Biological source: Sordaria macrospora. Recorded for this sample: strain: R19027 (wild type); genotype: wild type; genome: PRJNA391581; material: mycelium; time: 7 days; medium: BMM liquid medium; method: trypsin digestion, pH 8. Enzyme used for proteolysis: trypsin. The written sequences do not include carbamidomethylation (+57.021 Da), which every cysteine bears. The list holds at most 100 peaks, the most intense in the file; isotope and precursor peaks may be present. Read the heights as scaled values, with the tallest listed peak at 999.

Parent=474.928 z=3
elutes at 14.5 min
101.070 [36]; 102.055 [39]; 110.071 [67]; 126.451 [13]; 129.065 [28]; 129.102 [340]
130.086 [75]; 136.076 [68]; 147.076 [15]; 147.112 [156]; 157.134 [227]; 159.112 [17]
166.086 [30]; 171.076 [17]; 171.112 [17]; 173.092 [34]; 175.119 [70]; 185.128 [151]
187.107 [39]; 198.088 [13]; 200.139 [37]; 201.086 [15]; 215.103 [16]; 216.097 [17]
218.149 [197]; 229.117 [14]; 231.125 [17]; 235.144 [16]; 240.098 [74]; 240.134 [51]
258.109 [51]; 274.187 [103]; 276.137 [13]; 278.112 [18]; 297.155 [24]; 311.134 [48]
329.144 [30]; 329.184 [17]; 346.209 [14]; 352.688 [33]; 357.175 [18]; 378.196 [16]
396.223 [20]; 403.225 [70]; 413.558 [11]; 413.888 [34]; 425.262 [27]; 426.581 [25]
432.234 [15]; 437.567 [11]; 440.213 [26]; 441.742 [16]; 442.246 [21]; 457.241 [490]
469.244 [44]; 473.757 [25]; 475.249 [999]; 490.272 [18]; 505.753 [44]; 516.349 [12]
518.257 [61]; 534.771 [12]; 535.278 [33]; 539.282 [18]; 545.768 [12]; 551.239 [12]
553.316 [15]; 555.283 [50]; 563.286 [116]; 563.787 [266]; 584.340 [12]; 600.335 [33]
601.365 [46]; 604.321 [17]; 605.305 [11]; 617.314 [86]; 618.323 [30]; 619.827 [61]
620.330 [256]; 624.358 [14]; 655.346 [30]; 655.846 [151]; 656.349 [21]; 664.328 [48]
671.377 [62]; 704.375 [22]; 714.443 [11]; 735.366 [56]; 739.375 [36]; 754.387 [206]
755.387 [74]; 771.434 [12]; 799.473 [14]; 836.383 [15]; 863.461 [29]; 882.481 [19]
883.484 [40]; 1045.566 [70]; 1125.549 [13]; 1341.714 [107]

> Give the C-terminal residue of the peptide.
Arginine, R.

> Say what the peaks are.
  175.119 y1
  274.187 y2
  403.225 y3
  518.257 y4
  754.387 y6
  882.481 y7
  441.742 y7^2
  534.771 y9^2
  1125.549 y10
  563.286 y10^2
  619.827 y11^2
  655.346 y12^2
  185.128 b2
  157.134 a2
  357.175 internal-LGGE
  102.055 Imm-E
  110.071 Imm-H
  755.387 y6 M+1

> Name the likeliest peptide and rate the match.
LALGGEKHVDEVR (high)

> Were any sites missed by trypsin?
Number missed: 1, directly after K7.

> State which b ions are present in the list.
b2.

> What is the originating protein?
Probable Xaa-Pro aminopeptidase P (SMACR_08089, A0A8S8ZKU6), residues 365 to 377.